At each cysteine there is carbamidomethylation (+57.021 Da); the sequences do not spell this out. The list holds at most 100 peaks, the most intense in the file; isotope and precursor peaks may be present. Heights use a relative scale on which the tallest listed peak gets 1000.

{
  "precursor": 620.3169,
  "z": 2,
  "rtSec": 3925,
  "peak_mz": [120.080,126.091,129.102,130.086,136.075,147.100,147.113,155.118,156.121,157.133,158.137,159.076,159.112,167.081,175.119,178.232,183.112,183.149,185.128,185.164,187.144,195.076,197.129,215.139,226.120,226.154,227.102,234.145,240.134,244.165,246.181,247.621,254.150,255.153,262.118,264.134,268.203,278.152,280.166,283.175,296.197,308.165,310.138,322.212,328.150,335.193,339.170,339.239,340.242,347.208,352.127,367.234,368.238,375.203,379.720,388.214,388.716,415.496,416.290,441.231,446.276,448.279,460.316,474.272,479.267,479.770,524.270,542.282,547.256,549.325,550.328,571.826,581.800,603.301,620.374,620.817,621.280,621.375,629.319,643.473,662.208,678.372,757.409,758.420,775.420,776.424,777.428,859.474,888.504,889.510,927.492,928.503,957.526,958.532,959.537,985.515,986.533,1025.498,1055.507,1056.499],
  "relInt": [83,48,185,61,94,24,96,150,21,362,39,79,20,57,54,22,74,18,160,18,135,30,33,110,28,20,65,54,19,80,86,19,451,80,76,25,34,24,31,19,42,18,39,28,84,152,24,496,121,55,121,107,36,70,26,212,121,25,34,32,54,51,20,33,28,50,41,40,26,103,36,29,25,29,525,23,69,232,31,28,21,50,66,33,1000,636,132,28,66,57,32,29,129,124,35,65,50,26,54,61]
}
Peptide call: ALS[Phospho]LPETLTSK
Match confidence: very strong, 99%
Mods: phosphorylation on S3 | Theoretical neutral mass: 1238.6159 Da | Error: +2.7 ppm | Explained intensity: 59% | Bond coverage: 9 of 10 | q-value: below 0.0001 | Species: Mus musculus
Fragment matches: 129.10 y1-H2O | 130.09 y1-NH3 | 147.11 y1 | 157.13 a2 | 158.14 a2 isotope | 185.13 b2 | 187.14 TL-CO internal | 197.13 TL-H2O internal | 215.14 TL internal | 227.10 PE internal | 234.15 y2 | 254.15 b3-H3PO4 | 255.15 b3-H3PO4 isotope | 310.14 PET-H2O internal | 328.15 PET internal | 335.19 y3 | 352.13 b3 | 367.23 b4-H3PO4 | 368.24 b4-H3PO4 isotope | 388.21 y7++ | 388.72 y7++ isotope | 448.28 y4 | 479.27 y9-H3PO4++ | 542.28 PETLT internal | 549.33 y5 | 550.33 y5 isotope | 629.32 PETLTS internal | 678.37 y6 | 757.41 y7-H2O | 775.42 y7 | 776.42 y7 isotope | 777.43 y7 2nd isotope | 888.50 y8 | 889.51 y8 isotope | 957.53 y9-H3PO4 | 958.53 y9-H3PO4 isotope | 959.54 y9-H3PO4 2nd isotope | 1055.51 y9

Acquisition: In terms of species, the sample is from Mus musculus. Conditions of this sample: strain: C57; material: sensorimotor cortex homogenate; treatment: alpha-synuclein preformed fibrils; time: 3 months post-injection; extract: phosphopeptide enrichment (PolyMAC). The proteins had been digested by trypsin. Acquired on Orbitrap Fusion Lumos with HCD.